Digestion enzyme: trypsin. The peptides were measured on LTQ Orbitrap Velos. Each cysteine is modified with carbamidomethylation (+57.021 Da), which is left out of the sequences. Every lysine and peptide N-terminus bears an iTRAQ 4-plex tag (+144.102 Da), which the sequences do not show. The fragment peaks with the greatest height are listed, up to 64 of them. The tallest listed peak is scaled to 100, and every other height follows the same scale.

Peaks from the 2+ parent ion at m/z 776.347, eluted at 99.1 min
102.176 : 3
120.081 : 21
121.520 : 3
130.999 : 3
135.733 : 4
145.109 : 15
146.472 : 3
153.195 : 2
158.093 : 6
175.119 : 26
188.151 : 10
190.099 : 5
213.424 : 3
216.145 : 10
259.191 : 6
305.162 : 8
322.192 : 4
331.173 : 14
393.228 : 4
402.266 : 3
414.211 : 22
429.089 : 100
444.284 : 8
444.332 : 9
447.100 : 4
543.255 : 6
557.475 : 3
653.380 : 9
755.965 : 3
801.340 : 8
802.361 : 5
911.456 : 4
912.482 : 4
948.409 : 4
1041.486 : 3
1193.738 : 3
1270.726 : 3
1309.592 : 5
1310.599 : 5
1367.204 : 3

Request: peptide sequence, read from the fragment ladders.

Precursor m/z 776.347 at 2+ works out to 1550.679 Da neutral mass.

y ladder (C-terminus first), start = water + proton (19.018):
y1 175.119: +156.101 = R
y2 322.192: +147.073 = F
y3 393.228: +71.036 = A
y5 653.380: +260.152 = a gap, perhaps F + L/I
y7 911.456: +258.076 = a mass that would fit E + E
Taking the last y ion from MH+ leaves 640.23 = residues left unassigned

b series read N-terminus first; origin at a proton (1.007):
b1 216.145: +215.138 = A with the terminal +144.10
b2 331.173: +115.028 = D

b 331.173 plus y 911.456 differs from the neutral mass plus two protons by 310.06 = residues left unassigned

These steps get as far as AD[310.06 Da][258.076 Da][260.152 Da]AFR, leaving the gaps open.

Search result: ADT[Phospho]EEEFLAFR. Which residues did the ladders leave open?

310.06: T[Phospho]E, 310.057 by calculation
258.076: EE, 258.085 by calculation
260.152: FL, 260.152 by calculation
Its calculated mass is 1550.678 Da, and the precursor gives 1550.679.

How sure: firm
Labelled peaks: 120.081 -> immonium F | 145.109 -> whole tag | 158.093 -> y(1)-NH3 | 175.119 -> y(1) | 188.151 -> a(1) | 216.145 -> b(1) | 305.162 -> y(2)-NH3 | 322.192 -> y(2) | 331.173 -> b(2) | 393.228 -> y(3) | 414.211 -> b(3)-H3PO4 | 543.255 -> b(4)-H3PO4 | 653.380 -> y(5) | 801.340 -> b(6)-H3PO4 | 911.456 -> y(7) | 948.409 -> b(7)-H3PO4